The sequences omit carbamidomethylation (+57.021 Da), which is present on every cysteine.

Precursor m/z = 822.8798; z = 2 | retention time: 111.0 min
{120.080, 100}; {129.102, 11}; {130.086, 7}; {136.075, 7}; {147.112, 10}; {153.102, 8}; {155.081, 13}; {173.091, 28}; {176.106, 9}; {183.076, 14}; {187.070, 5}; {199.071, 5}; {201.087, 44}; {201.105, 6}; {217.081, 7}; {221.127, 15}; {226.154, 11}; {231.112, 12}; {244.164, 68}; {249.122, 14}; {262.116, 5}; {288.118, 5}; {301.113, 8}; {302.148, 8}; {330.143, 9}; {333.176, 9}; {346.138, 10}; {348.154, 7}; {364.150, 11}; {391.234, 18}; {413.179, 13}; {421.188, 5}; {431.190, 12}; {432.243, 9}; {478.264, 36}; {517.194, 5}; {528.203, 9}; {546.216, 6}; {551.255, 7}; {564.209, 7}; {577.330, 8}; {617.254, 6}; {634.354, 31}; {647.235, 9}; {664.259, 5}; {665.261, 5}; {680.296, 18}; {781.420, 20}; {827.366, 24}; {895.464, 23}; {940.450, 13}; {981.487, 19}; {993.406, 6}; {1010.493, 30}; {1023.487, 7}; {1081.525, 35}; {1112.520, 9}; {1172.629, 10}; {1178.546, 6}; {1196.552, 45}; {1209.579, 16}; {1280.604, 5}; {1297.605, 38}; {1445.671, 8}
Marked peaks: 147.112 y1, 244.164 y2, 391.234 y3, 478.264 y4, 577.330 y5, 634.354 y6, 781.420 y7, 895.464 y8, 1010.493 y9, 1081.525 y10, 1196.552 y11, 1297.605 y12, 201.087 b2, 348.154 b3, 129.102 y1-H2O, 130.086 y1-NH3, 226.154 y2-H2O, 1178.546 y11-H2O, 183.076 b2-H2O, 330.143 b3-H2O, 431.190 b4-H2O, 546.216 b5-H2O, 617.254 b6-H2O, 173.091 a2, 187.070 internal DA, 199.071 internal TD-H2O, 217.081 internal TD, 221.127 internal FT-CO, 231.112 internal FT-H2O, 249.122 internal FT, 262.116 internal NF, 288.118 internal TDA, 301.113 internal ADN, 346.138 internal FTD-H2O, 364.150 internal FTD, 120.080 imm F
Hits:
1) EAFTDADNFGVSFPK, near certain, 99%
Modified residues: none; Molecular formula: C75H105N17O25; Calculated monoisotopic mass: 1643.7468 Da; Precursor error: -1.0 ppm; Cleavages seen: 13 of 14; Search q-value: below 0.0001

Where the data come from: The sample was sourced from Mytilus edulis. Experimental condition: material: digestive gland mitochondria; extract: phosphoprotein enrichment; treatment: hypoxia-reoxygenation (10 min anoxia, 15 min reoxygenation). The protein sample was treated with trypsin for digestion. Tandem mass spectra were obtained on Q Exactive.